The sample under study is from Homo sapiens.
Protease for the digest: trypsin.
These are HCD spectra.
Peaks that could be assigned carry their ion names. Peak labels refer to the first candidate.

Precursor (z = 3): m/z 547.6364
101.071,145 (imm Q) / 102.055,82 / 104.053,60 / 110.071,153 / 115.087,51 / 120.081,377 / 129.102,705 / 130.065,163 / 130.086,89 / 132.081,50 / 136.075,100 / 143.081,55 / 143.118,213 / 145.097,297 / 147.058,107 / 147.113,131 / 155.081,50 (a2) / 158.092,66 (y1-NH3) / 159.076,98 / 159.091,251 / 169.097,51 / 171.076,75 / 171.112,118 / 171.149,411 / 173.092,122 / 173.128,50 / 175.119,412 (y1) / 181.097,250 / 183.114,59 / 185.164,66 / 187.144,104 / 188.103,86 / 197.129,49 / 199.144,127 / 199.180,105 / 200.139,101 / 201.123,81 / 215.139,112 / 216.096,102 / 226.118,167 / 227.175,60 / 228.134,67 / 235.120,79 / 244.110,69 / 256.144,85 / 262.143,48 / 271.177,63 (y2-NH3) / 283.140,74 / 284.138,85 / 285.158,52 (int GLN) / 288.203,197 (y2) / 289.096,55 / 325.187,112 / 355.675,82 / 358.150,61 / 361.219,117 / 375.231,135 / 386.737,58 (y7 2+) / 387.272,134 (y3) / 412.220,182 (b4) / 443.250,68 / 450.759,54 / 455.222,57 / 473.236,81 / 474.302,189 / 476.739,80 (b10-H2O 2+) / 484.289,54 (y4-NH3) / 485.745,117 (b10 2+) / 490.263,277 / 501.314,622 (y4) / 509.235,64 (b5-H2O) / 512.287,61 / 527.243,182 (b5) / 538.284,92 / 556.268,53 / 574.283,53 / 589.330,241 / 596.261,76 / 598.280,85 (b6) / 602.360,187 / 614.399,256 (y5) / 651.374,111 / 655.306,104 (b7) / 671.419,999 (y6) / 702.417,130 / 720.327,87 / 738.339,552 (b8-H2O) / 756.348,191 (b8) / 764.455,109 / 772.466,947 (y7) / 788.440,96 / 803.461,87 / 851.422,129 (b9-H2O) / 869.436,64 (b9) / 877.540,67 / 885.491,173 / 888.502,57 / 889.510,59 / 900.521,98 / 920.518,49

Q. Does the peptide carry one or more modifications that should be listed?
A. Yes, the peptide is modified: cyclisation to pyroglutamate on the N-terminus.

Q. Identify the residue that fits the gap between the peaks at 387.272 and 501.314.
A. The difference is 114.042, which corresponds to asparagine (N), residue mass 114.043.

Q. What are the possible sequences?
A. (pyro)-QATKDAGTITGLNVLR (0.99)